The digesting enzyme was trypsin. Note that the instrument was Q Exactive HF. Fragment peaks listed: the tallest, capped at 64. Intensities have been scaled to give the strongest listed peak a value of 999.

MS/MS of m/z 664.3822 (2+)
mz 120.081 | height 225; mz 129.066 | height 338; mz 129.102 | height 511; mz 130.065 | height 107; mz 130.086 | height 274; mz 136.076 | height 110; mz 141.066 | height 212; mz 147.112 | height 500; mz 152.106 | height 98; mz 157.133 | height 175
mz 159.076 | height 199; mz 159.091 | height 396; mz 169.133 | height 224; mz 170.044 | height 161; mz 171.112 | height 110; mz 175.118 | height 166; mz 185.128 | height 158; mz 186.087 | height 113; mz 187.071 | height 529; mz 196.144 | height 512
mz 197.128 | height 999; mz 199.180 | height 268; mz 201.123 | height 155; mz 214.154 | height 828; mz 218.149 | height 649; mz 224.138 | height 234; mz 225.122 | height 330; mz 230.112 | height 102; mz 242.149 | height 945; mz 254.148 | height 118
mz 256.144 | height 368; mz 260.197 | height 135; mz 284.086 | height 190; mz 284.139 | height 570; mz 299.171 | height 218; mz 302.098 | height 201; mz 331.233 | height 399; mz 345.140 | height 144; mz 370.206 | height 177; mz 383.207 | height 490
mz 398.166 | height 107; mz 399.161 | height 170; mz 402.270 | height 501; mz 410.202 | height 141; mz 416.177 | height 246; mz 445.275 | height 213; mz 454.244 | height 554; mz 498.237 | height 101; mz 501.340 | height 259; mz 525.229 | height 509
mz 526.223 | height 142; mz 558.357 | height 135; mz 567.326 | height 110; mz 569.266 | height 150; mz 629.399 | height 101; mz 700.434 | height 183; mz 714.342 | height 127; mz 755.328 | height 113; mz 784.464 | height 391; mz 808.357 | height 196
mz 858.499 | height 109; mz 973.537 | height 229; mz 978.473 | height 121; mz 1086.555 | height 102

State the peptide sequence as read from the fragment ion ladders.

The precursor has m/z 664.3822 and charge 2+, which gives a neutral mass of 1326.750 Da.

For the y series, read from the C-terminus and start from water plus a proton (19.018):
y1 147.112: +128.094 = K
y2 260.197: +113.085 = L/I
y3 331.233: +71.036 = A
y4 445.275: +114.042 = N
y5 558.357: +113.082 = L/I
y6 629.399: +71.042 = A
y7 700.434: +71.035 = A
y9 858.499: +158.065 = a gap, perhaps A + S, or G + T
y10 973.537: +115.038 = D
What remains between the final y ion and the whole peptide (MH+)? 354.22 = a gap, left open

b series, reading in from the N-terminus, initial value a proton (1.007):
b ion 129.066: +128.059 = a gap, perhaps Q, or A + G
b ion 242.149: +113.083 = L/I

b 242.149 plus y 973.537 differs from the neutral mass plus two protons by 113.08 = L/I

Together the steps give <128.059>LLD<158.065>AALNALK, with each open stretch written as its mass. Each L may be isoleucine.

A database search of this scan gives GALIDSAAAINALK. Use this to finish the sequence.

GA accounts for the 128.059 gap (calc. 128.059).
SA accounts for the 158.065 gap (calc. 158.069).
Total: 1326.751 Da calculated, 1326.750 Da from the precursor.

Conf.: confident
What each peak is: [(129.066, "b2"), (129.102, "y1-H2O"), (130.086, "y1-NH3"), (147.112, "y1"), (214.154, "a3"), (224.138, "b3-H2O"), (230.112, "int SAA"), (242.149, "b3"), (260.197, "y2"), (331.233, "y3"), (345.140, "int DSAA"), (370.206, "int AAIN"), (445.275, "y4"), (558.357, "y5"), (629.399, "y6"), (700.434, "y7"), (858.499, "y9"), (973.537, "y10")]
Probable co-eluting peptide: QLGEDPWVAIAK (2+), giving y2 218.149, b3 299.171, y4 402.270, y5 501.340, y7 784.464